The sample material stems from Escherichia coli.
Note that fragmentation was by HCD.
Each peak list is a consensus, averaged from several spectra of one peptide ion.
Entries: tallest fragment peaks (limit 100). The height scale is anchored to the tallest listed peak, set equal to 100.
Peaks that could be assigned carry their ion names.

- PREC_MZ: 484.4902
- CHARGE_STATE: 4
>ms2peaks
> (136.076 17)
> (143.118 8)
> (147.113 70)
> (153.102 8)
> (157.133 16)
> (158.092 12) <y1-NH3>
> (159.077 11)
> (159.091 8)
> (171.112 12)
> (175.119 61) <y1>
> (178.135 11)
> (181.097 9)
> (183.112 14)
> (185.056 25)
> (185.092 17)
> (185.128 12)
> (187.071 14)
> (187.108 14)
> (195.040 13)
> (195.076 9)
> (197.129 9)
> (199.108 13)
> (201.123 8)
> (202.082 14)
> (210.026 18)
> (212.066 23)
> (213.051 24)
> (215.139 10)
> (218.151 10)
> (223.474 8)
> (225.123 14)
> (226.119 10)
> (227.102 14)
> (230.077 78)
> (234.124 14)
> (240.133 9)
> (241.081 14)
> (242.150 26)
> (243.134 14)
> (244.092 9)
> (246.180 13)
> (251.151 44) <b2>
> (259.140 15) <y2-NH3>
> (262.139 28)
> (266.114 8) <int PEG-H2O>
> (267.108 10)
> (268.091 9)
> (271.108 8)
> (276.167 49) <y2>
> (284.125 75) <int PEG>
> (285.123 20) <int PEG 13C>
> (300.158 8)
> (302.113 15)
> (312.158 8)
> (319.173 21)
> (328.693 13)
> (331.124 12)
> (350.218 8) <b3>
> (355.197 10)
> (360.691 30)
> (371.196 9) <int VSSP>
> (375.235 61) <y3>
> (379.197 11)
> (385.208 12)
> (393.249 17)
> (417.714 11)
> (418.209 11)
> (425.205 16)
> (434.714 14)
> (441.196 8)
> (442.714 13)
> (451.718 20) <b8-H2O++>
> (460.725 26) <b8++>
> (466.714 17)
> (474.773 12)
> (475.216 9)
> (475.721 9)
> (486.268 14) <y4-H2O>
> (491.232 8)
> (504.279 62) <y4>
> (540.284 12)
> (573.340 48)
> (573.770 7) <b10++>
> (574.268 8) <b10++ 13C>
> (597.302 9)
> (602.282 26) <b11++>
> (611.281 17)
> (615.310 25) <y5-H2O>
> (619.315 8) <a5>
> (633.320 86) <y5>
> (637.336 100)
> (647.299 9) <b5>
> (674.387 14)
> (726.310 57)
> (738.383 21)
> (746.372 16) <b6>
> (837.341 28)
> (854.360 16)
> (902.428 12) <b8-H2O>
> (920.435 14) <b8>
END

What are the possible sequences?
LHVC[+57.0215]HVSSPEGVEEVTR
P(correct): 99%
Other contenders: -